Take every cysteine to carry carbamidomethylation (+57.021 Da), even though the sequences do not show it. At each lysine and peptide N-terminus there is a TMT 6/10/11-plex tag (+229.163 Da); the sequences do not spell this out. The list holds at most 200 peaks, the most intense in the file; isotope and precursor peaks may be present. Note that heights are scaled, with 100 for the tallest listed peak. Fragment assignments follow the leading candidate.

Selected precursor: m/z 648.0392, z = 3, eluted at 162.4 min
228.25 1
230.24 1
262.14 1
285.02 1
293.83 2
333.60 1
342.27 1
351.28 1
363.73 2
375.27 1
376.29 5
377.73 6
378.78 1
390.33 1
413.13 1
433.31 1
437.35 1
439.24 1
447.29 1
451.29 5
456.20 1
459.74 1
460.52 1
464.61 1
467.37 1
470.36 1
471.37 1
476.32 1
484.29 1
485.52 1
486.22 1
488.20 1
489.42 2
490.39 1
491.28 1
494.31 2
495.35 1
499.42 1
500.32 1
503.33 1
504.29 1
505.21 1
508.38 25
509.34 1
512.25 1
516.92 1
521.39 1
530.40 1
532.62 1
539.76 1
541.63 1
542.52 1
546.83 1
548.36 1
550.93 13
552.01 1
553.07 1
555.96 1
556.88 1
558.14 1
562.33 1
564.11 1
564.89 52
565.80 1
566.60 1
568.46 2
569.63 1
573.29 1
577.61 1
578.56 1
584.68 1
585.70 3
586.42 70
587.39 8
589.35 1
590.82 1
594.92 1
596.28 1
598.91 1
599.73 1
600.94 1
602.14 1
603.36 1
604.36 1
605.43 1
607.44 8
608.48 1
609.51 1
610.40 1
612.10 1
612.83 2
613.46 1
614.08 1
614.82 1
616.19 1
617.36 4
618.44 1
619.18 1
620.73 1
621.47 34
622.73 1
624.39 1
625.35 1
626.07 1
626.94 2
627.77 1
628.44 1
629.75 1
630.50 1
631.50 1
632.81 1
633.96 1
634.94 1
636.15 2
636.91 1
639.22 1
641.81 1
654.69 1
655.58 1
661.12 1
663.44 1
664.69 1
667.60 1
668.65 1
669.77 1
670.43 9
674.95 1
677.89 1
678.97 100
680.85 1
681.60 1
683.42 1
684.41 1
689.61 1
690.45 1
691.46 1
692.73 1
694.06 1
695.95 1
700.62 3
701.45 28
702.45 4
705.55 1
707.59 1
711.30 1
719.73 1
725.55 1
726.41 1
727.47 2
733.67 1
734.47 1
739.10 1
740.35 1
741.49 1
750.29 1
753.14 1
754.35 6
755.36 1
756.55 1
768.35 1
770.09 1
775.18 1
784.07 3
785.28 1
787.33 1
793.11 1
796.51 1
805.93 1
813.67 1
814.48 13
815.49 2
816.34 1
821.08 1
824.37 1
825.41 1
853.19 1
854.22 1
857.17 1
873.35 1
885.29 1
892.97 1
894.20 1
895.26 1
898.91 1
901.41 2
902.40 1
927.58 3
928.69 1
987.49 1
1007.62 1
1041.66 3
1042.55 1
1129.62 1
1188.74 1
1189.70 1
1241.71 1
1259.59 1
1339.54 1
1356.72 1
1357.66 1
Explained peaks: 376.29 = y1, 489.42 = y2, 586.42 = y3, 701.45 = y4, 814.48 = y5, 927.58 = y6, 1041.66 = y7, 617.36 = b3, 754.35 = b4, 377.73 = b4++, 451.29 = b5++, 508.38 = b6++, 564.89 = b7++, 621.47 = b8++, 678.97 = b9++, 784.07 = b11++, 490.39 = y2 13C, 587.39 = y3 13C, 618.44 = b3 13C, 702.45 = y4 13C, 755.36 = b4 13C, 815.49 = y5 13C, 928.69 = y6 13C, 1042.55 = y7 13C
Potential peptides:
* CNIHFNLLDPLK	very strong, 99%
PTMs: only the fixed ones
Formula: C83[13C]8H146N20[15N]2O22S
From protein: Zinc finger protein 280D (ZNF280D, Q6N043)
Position in protein: 245-256
Protein's organism: Homo sapiens
Precursor neutral mass: 1941.096 Da
Order taken from the database: C1-I3

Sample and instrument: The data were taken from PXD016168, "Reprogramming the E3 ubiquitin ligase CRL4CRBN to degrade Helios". The analysed material came from Homo sapiens. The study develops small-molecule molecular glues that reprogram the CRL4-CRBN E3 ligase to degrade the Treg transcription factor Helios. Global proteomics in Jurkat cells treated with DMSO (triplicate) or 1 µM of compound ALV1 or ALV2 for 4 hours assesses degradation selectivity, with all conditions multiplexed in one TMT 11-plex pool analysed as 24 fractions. Experimental condition: run type: fraction series; strain: Jurkat; material: cells; health: T-cell acute lymphoblastic leukemia cell line; time: 4 hours; tmt channels: vehicle (DMSO) x3, ALV1 1 µM, ALV2 1 µM; fraction: 1. The protein sample was treated with trypsin for digestion. Precursors were fragmented using CID; instrument: Orbitrap Fusion Lumos. Expect fragment mass errors of up to 0.5 m/z.